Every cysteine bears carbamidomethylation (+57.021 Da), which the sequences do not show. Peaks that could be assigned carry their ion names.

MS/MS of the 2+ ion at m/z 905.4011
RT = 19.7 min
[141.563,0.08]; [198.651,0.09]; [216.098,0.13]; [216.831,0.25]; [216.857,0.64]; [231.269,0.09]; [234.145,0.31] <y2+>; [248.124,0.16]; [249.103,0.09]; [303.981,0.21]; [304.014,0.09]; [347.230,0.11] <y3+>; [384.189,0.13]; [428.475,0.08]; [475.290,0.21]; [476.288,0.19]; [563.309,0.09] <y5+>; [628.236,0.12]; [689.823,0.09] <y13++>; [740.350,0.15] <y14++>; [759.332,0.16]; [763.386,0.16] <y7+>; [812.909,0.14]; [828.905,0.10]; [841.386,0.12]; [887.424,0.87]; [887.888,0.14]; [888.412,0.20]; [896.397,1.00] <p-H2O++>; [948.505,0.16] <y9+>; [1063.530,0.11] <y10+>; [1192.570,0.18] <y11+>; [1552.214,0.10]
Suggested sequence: ESNTGEEDGKAESEISK
Certainty: 0.99
Elemental formula: C71H116N20O35
Calculated mass: 1808.7912 Da
Precursor error: -2.0 ppm
Species: Bos taurus
Neutral mass: 1808.788 Da

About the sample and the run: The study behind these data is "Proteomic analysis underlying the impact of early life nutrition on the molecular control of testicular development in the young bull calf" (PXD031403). Species: Bos taurus. Sample details: material: testes parenchyma. The protease here was trypsin. The fragmentation method was HCD, and the measurements were made on Q Exactive.